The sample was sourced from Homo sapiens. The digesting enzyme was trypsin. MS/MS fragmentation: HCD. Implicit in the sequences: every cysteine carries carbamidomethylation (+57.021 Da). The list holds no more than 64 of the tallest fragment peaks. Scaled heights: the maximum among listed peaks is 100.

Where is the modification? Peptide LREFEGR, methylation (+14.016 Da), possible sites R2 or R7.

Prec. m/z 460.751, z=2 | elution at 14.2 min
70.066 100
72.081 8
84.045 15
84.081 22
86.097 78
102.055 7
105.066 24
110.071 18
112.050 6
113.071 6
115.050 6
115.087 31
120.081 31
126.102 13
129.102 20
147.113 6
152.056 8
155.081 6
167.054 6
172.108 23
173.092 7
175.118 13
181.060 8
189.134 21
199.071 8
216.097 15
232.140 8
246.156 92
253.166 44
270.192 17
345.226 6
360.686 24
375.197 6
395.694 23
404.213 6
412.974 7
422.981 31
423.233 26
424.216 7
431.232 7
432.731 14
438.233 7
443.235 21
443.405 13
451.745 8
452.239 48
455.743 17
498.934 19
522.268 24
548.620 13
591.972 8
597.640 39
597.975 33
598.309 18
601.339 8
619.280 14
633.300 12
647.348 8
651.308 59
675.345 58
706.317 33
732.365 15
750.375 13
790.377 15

R7 is the site: LREFEGR(+14.02). The evidence from y2 at 246.156, y5 at 651.308 and b5 at 675.345 fits R7 and not R2.

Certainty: almost certain, 99%
Explained peaks:
84.045 Imm-E-H2O
86.097 Imm-L/I
102.055 Imm-E
120.081 Imm-F
172.108 y1-NH3
189.134 y1
246.156 y2
253.166 b2-NH3
270.192 b2
375.197 y3
395.694 y6-NH3++
404.213 y6++
451.745 p-H2O++
452.239 p-NH3++
522.268 y4
633.300 y5-H2O
647.348 a5
651.308 y5
675.345 b5
732.365 b6
790.377 y6-NH3